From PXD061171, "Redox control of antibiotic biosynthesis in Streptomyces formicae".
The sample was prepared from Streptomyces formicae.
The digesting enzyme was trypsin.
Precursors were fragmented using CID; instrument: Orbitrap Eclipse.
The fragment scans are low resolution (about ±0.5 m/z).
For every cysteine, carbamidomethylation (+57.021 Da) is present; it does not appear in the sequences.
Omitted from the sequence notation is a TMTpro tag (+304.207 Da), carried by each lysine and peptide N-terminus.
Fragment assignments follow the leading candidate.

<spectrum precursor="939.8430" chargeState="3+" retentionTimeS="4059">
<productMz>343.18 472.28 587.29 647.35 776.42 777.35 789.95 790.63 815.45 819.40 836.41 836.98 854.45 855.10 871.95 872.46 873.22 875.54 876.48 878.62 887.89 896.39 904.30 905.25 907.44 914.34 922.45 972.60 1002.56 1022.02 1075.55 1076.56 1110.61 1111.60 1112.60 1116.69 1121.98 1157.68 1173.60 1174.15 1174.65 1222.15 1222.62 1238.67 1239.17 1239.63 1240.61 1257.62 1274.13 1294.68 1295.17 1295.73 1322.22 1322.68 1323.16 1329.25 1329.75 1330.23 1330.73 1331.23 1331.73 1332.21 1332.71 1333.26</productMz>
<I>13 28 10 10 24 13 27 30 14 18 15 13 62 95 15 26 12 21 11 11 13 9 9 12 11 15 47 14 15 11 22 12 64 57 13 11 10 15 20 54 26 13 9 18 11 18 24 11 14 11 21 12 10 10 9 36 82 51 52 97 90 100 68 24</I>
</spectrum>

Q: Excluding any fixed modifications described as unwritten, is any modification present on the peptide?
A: No reportable modification.

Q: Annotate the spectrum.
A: 343.18 = y3 | 472.28 = y4 | 587.29 = y5 | 815.45 = y7 | 914.34 = y8 | 1110.61 = y10 | 1239.63 = y11 | 836.41 = y12^2+ | 872.46 = y13^2+ | 647.35 = b4 | 776.42 = b5 | 875.54 = b6 | 1075.55 = b8 | 789.95 = b10^2+ | 854.45 = b11^2+ | 1002.56 = b14^2+ | 1173.60 = b17^2+ | 1322.68 = b20^2+ | 1222.62 = y11-NH3 | 777.35 = b5 isotope | 876.48 = b6 isotope | 1076.56 = b8 isotope

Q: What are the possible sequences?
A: {"AEAAEVAEAKEPVVVEDEAPR": 0.99}

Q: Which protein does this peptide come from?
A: Ribonuclease E (KY5_2715c, A0A291Q8D8), residues 1101 to 1121.

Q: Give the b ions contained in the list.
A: b4, b5, b6, b8, b10, b11, b14, b17 and b20.